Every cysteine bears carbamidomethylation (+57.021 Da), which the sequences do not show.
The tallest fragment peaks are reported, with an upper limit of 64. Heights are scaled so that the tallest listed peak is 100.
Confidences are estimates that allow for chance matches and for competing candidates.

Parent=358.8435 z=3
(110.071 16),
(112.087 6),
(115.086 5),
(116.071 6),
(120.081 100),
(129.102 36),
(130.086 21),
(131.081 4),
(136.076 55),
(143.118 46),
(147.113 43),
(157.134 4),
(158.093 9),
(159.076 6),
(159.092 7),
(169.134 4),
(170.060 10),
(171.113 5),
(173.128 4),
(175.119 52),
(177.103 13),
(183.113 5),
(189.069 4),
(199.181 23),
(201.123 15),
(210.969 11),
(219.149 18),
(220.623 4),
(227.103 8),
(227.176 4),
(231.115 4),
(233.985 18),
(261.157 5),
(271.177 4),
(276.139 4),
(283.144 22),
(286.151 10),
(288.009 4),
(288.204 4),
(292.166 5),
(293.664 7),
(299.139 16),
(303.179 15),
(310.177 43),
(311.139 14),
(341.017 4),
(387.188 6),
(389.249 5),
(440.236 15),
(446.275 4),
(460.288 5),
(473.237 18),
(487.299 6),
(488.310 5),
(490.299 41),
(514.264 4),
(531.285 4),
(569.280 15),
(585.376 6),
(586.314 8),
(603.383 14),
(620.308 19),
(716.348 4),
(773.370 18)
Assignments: {"immonium F": 120.081, "y1": 175.119, "a2": 143.118, "y6": 773.370, "immonium H": 110.071, "y4": 569.280, "y3": 440.236, "y2": 303.179, "y2-NH3": 286.151, "y1-NH3": 158.093, "immonium R-NH3": 112.087, "y6++": 387.188, "b2": 171.113, "y3++": 220.623, "y4-H2O++": 276.139, "y5": 716.348}
Possible identities: {"GLMGFEHQR": 0.99}
Modifications: none
Error: +0.9 ppm
Cleavages seen: 7 of 8
Order not shown by the fragments: G1-L2

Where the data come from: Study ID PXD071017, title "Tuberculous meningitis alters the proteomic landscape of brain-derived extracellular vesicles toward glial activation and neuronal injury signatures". The biological material was derived from Oryctolagus cuniculus. The sample: material: brain-derived extracellular vesicles. Proteolysis: trypsin. Which instrument? Orbitrap Exploris 240.